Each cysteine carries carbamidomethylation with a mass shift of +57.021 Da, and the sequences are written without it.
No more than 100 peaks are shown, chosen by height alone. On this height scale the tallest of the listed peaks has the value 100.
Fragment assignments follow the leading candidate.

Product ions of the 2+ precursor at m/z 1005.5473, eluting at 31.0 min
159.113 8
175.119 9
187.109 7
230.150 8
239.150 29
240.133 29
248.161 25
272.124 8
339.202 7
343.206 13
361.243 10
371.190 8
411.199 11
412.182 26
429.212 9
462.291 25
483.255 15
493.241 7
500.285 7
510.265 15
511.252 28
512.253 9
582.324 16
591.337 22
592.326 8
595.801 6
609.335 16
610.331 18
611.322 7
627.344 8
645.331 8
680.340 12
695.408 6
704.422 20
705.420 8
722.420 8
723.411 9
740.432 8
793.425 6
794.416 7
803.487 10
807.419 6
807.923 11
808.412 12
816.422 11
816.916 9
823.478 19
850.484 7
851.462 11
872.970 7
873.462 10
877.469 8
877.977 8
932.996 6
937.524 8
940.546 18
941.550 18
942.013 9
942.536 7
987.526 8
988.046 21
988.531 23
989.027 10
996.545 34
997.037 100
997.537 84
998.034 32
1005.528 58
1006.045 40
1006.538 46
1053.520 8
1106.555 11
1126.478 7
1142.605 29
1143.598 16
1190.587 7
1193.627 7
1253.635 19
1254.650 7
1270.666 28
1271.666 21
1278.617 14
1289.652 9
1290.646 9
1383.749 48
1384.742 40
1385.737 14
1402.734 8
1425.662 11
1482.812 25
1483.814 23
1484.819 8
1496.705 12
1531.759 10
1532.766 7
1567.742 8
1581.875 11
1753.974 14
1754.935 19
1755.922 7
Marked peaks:
248.161: y2 +TK
361.243: y3 +L
462.291: y4 +T
591.337: y5 +E
704.422: y6 +I
803.487: y7 +V
940.546: y8 +H
1142.605: y10 +SD
1270.666: y11 +Q
1383.749: y12 +L
1482.812: y13 +V
1581.875: y14 +V
877.469: y16++ +GD
429.212: b4
627.344: b6 +VV
740.432: b7 +L
230.150: y2-H2O
1253.635: y11-NH3
932.996: y17-NH3++
239.150: b2-H2O
240.133: b2-NH3
411.199: b4-H2O
412.182: b4-NH3
510.265: b5-H2O
511.252: b5-NH3
609.335: b6-H2O
610.331: b6-NH3
722.420: b7-H2O
723.411: b7-NH3
850.484: b8-H2O
851.462: b8-NH3
937.524: b9-H2O
1053.520: b10-NH3
1190.587: b11-NH3
595.801: b11-NH3++
1289.652: b12-NH3
645.331: b12-NH3++
1402.734: b13-NH3
1531.759: b14-NH3
816.422: b15-H2O++
872.970: b16-H2O++
873.462: b16-NH3++
996.545: p-H2O++
997.037: p-NH3++
272.124: int. GDV
371.190: int. GDVV
512.253: b5-NH3 M+1
705.420: y6 M+1
877.977: y16++ M+1
941.550: y8 M+1
997.537: p-NH3++ M+1
998.034: p-NH3++ M+2
1271.666: y11 M+1
1290.646: b12-NH3 M+1
1384.742: y12 M+1
1385.737: y12 M+2
1483.814: y13 M+1
1484.819: y13 M+2
1532.766: b14-NH3 M+1
Match: QKGDVVLQSDHVIETLTK (high)
Chemical formula: C87H148N24O30
Monoisotopic mass: 2009.0793 Da
Residues the ladder does not order: Q1-K2, G3-D4, S9-D10, T17-K18

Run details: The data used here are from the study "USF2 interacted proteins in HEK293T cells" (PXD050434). In terms of species, the sample is from Homo sapiens. The sample: strain: HEK293T; material: cells; genotype: overexpression of GFP-USF2; treatment: GFP-Trap pull-down (bait GFP-USF2); extract: GFP-Trap eluate. Proteins were digested with trypsin. For these measurements the instrument was Orbitrap Exploris 240 and fragmentation was done by HCD.